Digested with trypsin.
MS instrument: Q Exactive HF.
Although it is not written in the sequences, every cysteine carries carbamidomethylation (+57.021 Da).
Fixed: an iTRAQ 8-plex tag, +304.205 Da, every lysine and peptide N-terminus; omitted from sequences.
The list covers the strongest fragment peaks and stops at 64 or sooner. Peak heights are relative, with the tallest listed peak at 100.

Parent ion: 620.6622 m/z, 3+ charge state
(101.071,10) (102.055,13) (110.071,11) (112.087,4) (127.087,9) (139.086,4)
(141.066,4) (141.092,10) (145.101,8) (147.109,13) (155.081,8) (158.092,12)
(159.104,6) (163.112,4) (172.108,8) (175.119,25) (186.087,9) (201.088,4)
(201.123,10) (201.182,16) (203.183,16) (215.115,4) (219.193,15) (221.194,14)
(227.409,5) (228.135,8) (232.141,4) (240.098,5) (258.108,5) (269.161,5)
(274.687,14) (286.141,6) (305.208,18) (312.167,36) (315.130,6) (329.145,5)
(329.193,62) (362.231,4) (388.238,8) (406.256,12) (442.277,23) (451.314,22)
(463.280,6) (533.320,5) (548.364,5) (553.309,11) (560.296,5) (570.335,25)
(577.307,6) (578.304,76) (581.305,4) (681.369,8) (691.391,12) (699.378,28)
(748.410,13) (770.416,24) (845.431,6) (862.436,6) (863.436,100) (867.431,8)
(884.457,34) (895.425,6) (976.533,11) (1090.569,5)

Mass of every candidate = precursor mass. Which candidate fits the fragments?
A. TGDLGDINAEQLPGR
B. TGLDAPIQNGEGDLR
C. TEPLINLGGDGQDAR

(A)
Matching b and y ions: 16 for A, 4 for B and 2 for C.

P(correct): 0.99
Interpreted peaks:
  863.436 b6
  578.304 b3
  329.193 y3
  312.167 y3-17
  884.457 y8
  699.378 y6
  175.119 y1
  570.335 y5
  770.416 y7
  442.277 y4
  102.055 E immonium
  748.410 b5
  691.391 b4
  158.092 y1-17
  406.256 b1
  553.309 y5-17
  976.533 b7
  101.071 Q immonium
  186.087 int NA
  127.087 int PG-28
  681.369 y6-18
  867.431 y8-17
  228.135 int IN
  155.081 int PG
  286.141 int GDL
  463.280 b2
  845.431 b6-18
  315.130 int NAE
  560.296 b3-18
  329.145 int AEQ
  1090.569 b8
  258.108 int EQ
  240.098 int EQ-18
  215.115 y2-17
  201.088 int AE
  232.141 y2
  112.087 R-17 immonium